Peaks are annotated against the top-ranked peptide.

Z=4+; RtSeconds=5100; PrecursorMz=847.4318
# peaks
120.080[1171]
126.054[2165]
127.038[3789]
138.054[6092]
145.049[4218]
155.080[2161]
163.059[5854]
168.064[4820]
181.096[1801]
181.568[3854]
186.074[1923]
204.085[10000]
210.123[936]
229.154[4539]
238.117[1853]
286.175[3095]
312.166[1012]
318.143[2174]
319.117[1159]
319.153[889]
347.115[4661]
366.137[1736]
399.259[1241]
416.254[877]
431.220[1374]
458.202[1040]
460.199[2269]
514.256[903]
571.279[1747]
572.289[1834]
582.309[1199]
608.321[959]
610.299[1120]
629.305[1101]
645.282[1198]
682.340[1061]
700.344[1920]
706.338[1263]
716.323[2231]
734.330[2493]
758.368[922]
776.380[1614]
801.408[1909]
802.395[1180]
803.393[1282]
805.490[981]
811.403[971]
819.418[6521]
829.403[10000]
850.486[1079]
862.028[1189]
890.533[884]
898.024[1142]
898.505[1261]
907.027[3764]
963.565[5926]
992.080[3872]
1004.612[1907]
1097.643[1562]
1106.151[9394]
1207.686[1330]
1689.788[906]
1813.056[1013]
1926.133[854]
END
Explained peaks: 229.15 [y(2)]; 286.18 [y(3)]; 399.26 [y(4)]; 805.49 [b(15)++]; 862.03 [b(16)++]; 890.53 [b(17)++]; 138.05 [HexNAc fragment]; 168.06 [HexNAc-2H2O]; 186.07 [HexNAc-H2O]; 204.09 [HexNAc]; 366.14 [HexHexNAc]; 1004.61 [Y0++]; 1106.15 [Y1++]; 1207.69 [Y2++]
Sequences that fit:
  SKTVIGKARLNN[+1378.4757]ITIIGPL [high]
Elemental formula: C142H248N28O65; Bond coverage: 3 of 18; Species: Homo sapiens; Neutral mass: 3385.698 Da

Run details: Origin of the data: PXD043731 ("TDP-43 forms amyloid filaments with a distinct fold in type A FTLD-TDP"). The sample is from Homo sapiens. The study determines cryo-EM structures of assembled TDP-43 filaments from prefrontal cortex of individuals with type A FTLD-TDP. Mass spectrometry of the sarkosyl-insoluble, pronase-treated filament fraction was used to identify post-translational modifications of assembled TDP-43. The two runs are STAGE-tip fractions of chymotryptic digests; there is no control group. The digestion used chymotrypsin. Mass spectrometer: Orbitrap Eclipse. Fragmentation method: HCD.